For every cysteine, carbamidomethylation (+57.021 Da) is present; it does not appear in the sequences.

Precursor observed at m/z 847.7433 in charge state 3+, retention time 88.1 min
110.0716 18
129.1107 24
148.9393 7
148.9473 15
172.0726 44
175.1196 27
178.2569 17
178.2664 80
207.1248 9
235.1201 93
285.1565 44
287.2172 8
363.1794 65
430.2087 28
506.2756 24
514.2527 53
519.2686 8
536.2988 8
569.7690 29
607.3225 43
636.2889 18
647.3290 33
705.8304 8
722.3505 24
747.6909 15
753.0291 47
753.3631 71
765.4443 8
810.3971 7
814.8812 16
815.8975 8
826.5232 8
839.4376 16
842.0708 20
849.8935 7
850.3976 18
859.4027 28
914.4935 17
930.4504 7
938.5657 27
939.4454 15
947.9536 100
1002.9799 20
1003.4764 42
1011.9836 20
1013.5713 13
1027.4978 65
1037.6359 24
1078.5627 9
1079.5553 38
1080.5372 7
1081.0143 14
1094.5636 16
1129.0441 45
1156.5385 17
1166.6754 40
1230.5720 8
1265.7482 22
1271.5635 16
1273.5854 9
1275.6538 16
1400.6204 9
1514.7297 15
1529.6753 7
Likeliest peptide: NGLPHQPVAVQEDEPAHDTPFSR
Certainty: secure
PTMs: none; Chemical formula: C110H165N33O37; Calculated monoisotopic mass: 2540.2044 Da; Precursor error: +1.4 ppm; Explained intensity: 69%; Bond coverage: 16 of 22; Protein: Hypothetical conserved protein (RHE_CH03798, Q2K3P0); Position in protein: 106-128; Precursor neutral mass: 2540.208 Da
Peak annotations: 110.0716: immonium H | 172.0726: b2 | 175.1196: y1 | 207.1248: internal-PH-CO | 235.1201: internal-PH | 285.1565: b3 | 363.1794: internal-PHQ | 430.2087: y7++ | 506.2756: y4 | 514.2527: y9++ | 519.2686: b5 | 569.7690: y10-H2O++ | 607.3225: y5 | 636.2889: y11++ | 647.3290: b6 | 722.3505: y6 | 753.0291: y20+++ | 753.3631: y20+++ isotope | 842.0708: prec-NH3+++ | 849.8935: y15++ | 859.4027: y7 | 914.4935: b9 | 930.4504: y8 | 939.4454: y17-NH3++ | 947.9536: y17++ | 1002.9799: y18-H2O++ | 1003.4764: y18-NH3++ | 1011.9836: y18++ | 1027.4978: y9 | 1129.0441: y20++ | 1156.5385: y10 | 1271.5635: y11 | 1400.6204: y12 | 1514.7297: b14

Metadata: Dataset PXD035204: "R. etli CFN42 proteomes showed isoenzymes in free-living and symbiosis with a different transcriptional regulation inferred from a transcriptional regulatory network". Sample species: Rhizobium etli CFN 42. The sample: strain: CFN42; material: bacteroids from root nodules; setting: symbiosis with Phaseolus vulgaris; time: 18 days post-inoculation. The peptides result from digestion with trypsin. Mass spectrometer LTQ, fragmentation HCD.